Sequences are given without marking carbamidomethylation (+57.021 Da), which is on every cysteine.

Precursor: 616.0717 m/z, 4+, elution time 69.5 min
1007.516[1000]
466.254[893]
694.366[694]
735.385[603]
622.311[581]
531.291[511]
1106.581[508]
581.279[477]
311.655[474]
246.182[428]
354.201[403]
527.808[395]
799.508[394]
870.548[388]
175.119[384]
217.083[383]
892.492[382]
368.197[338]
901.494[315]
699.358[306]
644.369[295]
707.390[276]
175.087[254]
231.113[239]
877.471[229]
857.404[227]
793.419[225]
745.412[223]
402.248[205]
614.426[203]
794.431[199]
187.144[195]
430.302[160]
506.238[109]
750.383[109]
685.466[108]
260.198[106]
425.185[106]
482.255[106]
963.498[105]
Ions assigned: y1 = 175.119, y3 = 402.248, y4 = 531.291, y5 = 644.369, y6 = 745.412, y7 = 892.492, y8 = 1007.516, y9 = 1106.581, y12^2 = 699.358, b5 = 622.311, b5^2 = 311.655, b6 = 735.385, b6^2 = 368.197, b8 = 963.498, b8^2 = 482.255, a6 = 707.390, internal DT = 217.083, internal PGHVD = 506.238
Sequence: DHRVNIIDTPGHVDFTIEVQR
Reliability: 99%
Runners-up: none in contention
Modified residues: none; Formula: C107H169N33O34; Mass error: +2.7 ppm; Matched intensity: 50%; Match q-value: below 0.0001; Protein: Elongation factor G (fusA, Q8DVV4); Precursor neutral mass: 2460.258 Da

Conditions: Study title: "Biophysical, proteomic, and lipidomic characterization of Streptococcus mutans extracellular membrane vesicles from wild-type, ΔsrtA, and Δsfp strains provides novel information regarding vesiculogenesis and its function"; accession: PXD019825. organism=Streptococcus mutans serotype C. Recorded for this sample: material: cytoplasmic membrane; medium: Terleckyj defined medium; genotype: srtA deletion. Enzyme: trypsin. The measurements were made on Q Exactive HF.